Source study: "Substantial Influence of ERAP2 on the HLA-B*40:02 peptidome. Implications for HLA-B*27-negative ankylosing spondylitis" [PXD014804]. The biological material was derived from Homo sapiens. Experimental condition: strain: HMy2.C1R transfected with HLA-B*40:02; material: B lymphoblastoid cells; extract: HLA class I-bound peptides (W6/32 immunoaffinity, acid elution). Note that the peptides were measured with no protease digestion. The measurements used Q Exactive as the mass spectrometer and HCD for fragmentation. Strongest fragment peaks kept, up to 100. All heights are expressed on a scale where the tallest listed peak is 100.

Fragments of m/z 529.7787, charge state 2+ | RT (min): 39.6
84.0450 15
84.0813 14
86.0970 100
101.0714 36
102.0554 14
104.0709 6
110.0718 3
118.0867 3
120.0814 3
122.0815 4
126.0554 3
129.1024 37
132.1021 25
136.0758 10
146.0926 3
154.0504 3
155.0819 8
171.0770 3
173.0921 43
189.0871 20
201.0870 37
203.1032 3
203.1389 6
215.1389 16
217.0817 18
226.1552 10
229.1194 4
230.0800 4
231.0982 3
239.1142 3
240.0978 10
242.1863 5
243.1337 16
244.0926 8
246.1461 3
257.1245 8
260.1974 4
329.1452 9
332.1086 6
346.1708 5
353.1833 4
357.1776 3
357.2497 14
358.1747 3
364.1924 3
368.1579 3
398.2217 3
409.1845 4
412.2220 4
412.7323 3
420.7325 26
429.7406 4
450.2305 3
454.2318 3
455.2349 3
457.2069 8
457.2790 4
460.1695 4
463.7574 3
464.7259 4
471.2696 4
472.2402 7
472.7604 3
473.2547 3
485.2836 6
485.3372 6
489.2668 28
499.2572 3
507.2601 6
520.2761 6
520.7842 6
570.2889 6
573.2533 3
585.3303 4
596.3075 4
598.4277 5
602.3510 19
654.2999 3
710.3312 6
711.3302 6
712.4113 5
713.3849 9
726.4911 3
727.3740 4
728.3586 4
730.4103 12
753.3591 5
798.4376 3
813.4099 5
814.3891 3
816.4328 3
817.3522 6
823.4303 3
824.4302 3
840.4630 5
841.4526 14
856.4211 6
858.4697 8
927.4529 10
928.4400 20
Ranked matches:
1. AEQQIKDNL	very strong, 99%
Calculated mass: 1057.5404 Da | Share of listed intensity explained: 52% | Cleavages seen: 6 of 8 | Species: Homo sapiens | Precursor neutral mass: 1057.543 Da
Ion assignments: 84.0450 Imm-E-H2O, 84.0813 Imm-K-NH3, 86.0970 Imm-L/I, 101.0714 Imm-Q, 102.0554 Imm-E, 132.1021 y_1, 173.0921 a_2, 201.0870 b_2, 229.1194 y_2-NH3, 242.1863 internal-IK, 246.1461 y_2, 257.1245 internal-QQ, 329.1452 b_3, 358.1747 internal-KDN, 420.7325 y_7-H2O++, 429.7406 y_7++, 457.2069 b_4, 472.2402 y_4-NH3, 489.2668 y_4, 570.2889 b_5, 585.3303 y_5-NH3, 602.3510 y_5, 713.3849 y_6-NH3, 730.4103 y_6, 813.4099 b_7, 840.4630 y_7-H2O, 858.4697 y_7, 927.4529 b_8
Probable second peptide in the scan: SEDQLKPKL, charge 2, m/z 529.30; its peaks: 217.0817 b_2, 260.1974 y_2, 332.1086 b_3, 357.2497 y_3, 460.1695 b_4, 573.2533 b_5, 598.4277 y_5, 726.4911 y_6